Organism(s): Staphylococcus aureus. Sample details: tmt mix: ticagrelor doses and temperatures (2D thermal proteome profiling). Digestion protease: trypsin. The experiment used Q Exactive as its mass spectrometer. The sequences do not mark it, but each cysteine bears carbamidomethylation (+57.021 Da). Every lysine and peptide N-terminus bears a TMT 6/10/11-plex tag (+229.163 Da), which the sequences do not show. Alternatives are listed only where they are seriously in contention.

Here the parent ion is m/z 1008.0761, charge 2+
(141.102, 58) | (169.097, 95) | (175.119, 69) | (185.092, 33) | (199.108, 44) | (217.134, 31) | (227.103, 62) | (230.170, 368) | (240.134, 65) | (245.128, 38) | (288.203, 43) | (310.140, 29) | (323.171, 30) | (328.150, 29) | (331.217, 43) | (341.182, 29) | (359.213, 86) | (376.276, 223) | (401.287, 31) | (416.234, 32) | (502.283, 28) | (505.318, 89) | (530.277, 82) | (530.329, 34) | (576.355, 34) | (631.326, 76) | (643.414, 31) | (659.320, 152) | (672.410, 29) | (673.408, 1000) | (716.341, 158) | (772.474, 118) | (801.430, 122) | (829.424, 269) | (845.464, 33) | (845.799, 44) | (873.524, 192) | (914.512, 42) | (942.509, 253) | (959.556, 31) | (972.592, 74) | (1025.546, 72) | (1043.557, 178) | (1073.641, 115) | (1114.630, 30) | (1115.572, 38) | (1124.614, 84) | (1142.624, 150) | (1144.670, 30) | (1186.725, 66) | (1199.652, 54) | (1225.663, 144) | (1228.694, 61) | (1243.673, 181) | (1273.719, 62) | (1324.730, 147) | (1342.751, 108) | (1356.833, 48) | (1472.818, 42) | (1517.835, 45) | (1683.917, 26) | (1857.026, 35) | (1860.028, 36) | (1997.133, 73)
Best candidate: EGNEGLLTVTVPAEK - very strong, 99%
Modified residues: only the fixed ones | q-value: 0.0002 | Protein: Trigger factor (tig, P66934) | Position in protein: 9-23 | Species: Staphylococcus aureus
Explained peaks:
mz,ion
141.10,internal-PA-CO
169.10,internal-PA
230.17,cleaved tag
331.22,a1
359.21,b1
376.28,y1
416.23,b2
502.28,a3
505.32,y2
530.28,b3
576.36,y3
631.33,a4
659.32,b4
673.41,y4
716.34,b5
772.47,y5
801.43,a6
829.42,b6
873.52,y6
914.51,a7
942.51,b7
972.59,y7
1025.55,b8-H2O
1043.56,b8
1073.64,y8
1114.63,a9
1124.61,b9-H2O
1142.62,b9
1186.73,y9
1225.66,b10-H2O
1243.67,b10
1324.73,b11-H2O
1342.75,b11
1356.83,y11